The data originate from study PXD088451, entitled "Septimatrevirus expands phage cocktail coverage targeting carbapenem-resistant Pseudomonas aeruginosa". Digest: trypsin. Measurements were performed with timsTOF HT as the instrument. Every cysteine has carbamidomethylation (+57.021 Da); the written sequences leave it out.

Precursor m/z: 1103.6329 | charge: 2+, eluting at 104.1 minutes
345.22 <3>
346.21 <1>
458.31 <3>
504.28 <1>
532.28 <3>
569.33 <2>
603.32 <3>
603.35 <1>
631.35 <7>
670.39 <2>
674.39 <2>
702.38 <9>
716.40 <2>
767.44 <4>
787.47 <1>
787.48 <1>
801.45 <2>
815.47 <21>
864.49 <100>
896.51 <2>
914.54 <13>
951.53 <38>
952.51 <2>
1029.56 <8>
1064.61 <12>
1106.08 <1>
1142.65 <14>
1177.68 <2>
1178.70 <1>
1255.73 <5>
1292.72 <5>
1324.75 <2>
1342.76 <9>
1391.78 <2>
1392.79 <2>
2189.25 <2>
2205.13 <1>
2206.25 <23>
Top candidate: VFVGEVAIVDIISPPPDIGIR (prob. 99%)
Matched intensity: 94%; Bond coverage: 14 of 20; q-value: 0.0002; Protein match: Phage protein (A0A6M4B7D8); Observed mass: 2205.251 Da; Residues the ladder does not order: V1-V3, G4-E5, P16-D17, G19-R21
Ions assigned:
345.22 y3
458.31 y4
670.39 y6
767.44 y7
864.49 y8
951.53 y9
1064.61 y10
1177.68 y11
1292.72 y12
1391.78 y13
346.21 b3
532.28 b5
631.35 b6
702.38 b7
815.47 b8
914.54 b9
1029.56 b10
1142.65 b11
1255.73 b12
1342.76 b13
1324.75 b13-H2O
504.28 a5
603.35 a6
674.39 a7
787.47 a8
2206.25 prec
1392.79 y13 iso1